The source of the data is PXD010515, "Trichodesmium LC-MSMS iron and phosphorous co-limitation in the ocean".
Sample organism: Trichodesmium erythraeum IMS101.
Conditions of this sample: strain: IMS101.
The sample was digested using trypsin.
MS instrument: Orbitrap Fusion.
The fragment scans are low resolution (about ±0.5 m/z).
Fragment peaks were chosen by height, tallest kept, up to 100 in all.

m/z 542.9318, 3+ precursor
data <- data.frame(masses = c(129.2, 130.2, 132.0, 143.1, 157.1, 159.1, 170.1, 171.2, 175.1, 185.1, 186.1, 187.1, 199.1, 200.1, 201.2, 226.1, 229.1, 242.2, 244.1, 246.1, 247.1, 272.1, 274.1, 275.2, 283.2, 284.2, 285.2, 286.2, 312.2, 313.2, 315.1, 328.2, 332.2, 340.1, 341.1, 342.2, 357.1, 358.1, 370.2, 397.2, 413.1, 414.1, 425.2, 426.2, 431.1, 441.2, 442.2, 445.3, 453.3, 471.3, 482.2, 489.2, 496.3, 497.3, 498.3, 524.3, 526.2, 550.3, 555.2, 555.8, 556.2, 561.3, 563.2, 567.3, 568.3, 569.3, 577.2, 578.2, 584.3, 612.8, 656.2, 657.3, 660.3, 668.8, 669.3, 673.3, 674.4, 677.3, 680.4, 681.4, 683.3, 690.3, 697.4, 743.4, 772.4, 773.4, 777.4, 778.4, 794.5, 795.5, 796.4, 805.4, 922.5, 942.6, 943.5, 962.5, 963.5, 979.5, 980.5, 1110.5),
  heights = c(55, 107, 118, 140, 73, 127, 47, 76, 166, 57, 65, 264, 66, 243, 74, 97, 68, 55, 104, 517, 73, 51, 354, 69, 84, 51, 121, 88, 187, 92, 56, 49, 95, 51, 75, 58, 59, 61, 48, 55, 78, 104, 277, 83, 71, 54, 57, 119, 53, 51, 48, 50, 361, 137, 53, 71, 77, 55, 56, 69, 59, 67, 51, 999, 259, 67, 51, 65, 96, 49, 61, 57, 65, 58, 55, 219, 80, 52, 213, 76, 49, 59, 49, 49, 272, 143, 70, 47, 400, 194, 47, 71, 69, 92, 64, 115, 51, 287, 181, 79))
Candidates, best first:
- SWENMGQNLAALHR, probability 99%
Precursor error: +0.2 ppm | Matched intensity: 47% | Bond coverage: 12 of 13 | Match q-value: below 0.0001 | Species: Trichodesmium erythraeum | Precursor neutral mass: 1625.774 Da | Residues the ladder does not order: S1-W2
Assigned peaks: 159.1: immonium W, 175.1: y1+, 246.1: a2+, 274.1: b2+, 312.2: y2+, 425.2: y3+, 426.2: y3+ isotope, 496.3: y4+, 497.3: y4+ isotope, 550.3: y5-NH3+, 555.8: y10++, 567.3: y5+, 568.3: y5+ isotope, 612.8: y11++, 680.4: y6+, 681.4: y6+ isotope, 794.5: y7+, 795.5: y7+ isotope, 922.5: y8+, 962.5: y9-NH3+, 963.5: y9-NH3+ isotope, 979.5: y9+, 980.5: y9+ isotope, 1110.5: y10+